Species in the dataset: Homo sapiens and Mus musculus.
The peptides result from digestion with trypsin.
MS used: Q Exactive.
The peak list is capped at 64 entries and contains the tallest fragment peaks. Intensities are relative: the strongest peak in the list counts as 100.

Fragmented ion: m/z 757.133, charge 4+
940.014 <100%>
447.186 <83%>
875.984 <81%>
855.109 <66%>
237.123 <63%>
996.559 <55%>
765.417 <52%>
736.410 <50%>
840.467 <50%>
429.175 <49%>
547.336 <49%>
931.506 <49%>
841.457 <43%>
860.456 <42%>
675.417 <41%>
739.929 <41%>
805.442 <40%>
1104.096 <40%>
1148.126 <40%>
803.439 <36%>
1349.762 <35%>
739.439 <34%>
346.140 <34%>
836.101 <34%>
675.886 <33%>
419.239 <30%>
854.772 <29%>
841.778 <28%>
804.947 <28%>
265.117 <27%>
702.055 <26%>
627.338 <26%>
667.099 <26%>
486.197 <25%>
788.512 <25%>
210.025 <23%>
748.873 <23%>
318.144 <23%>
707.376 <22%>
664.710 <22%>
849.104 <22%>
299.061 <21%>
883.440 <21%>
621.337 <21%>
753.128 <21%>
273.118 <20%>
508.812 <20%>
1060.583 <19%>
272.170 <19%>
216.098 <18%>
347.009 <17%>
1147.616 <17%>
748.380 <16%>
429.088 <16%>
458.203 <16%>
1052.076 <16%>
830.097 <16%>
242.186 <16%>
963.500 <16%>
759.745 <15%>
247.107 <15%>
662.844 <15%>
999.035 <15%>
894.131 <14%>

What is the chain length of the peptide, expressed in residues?
It contains 27 residues.

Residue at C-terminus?
Arginine (R)

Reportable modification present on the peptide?
Yes - cyclisation to pyroglutamate on the N-terminus.

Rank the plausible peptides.
[-17.0265]-QAYTGNNSSQIQAAMKGFEEVIKKFPR
Match probability: 99%
Runners-up: none found

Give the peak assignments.
mz,ion
216.098,int. SQ
237.123,int. YT-CO
242.186,int. IK
247.107,int. YT-H2O
265.117,int. YT
272.170,y2
273.118,int. TGN
318.144,a3
346.140,b3
419.239,y3
429.175,b4-H2O
447.186,b4
486.197,b5-H2O
508.812,y8^2
547.336,y4
664.710,y17^3
675.417,y5
736.410,y19^3
739.439,y12^2
765.417,y20^3
788.512,y6
803.439,y21^3
804.947,y13^2
805.442,y13^2 iso1
840.467,y14^2
841.457,y22^3
860.456,y23^3
875.984,y15^2
894.131,y24^3
931.506,y16-NH3^2
940.014,y16^2
996.559,y17^2
1052.076,y18-NH3^2
1060.583,y18^2
1104.096,y19^2
1147.616,y20^2
1148.126,y20^2 iso1
1349.762,y11

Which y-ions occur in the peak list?
y2, y3, y4, y5, y6, y8, y11, y12, y13, y14, y15, y16, y17, y18, y19, y20, y21, y22, y23 and y24.

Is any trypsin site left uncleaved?
3 altogether: after K16, K23 and K24.